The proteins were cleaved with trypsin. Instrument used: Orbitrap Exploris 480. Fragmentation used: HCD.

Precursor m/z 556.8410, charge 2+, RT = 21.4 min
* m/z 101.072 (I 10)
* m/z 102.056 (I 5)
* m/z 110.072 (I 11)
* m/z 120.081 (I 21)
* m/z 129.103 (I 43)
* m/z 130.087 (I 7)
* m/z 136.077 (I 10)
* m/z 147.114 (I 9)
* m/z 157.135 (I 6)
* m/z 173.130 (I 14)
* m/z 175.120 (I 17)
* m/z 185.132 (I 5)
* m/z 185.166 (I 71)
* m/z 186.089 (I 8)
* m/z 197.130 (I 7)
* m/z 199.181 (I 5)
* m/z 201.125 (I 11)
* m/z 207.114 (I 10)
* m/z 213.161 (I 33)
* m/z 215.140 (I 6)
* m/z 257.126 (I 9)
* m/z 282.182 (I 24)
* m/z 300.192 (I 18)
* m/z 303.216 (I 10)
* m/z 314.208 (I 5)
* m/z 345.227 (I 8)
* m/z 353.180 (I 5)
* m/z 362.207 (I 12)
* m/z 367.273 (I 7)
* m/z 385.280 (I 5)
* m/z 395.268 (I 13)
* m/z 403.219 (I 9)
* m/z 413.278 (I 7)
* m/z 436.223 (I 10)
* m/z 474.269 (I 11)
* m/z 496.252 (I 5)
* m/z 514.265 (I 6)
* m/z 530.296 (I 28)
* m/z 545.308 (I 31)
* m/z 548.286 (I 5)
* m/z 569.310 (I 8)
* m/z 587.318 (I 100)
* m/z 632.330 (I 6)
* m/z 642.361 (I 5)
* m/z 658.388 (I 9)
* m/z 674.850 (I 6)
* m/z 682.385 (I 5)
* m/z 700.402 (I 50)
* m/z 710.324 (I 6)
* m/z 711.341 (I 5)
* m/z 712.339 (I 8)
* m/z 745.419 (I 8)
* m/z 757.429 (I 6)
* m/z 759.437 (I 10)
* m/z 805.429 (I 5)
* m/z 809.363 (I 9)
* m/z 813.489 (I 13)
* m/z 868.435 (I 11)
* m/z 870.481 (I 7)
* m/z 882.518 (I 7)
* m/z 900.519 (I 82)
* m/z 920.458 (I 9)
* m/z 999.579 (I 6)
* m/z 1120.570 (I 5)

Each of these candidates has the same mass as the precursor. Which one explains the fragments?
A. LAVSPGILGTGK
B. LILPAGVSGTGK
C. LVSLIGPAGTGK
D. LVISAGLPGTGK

Best fit: C
In terms of matched b and y ions, the counts are 4 for A, 3 for B, 11 for C and 7 for D.

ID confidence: secure
Ions assigned: 147.11 is y1 | 362.21 is y4 | 530.30 is y6 | 587.32 is y7 | 700.40 is y8 | 813.49 is y9 | 900.52 is y10 | 999.58 is y11 | 213.16 is b2 | 300.19 is b3 | 413.28 is b4 | 129.10 is y1-H2O | 130.09 is y1-NH3 | 569.31 is y7-H2O | 682.39 is y8-H2O | 282.18 is b3-H2O | 395.27 is b4-H2O | 185.17 is a2 | 385.28 is a4 | 173.13 is int(SL-CO) | 201.13 is int(SL) | 314.21 is int(SLI)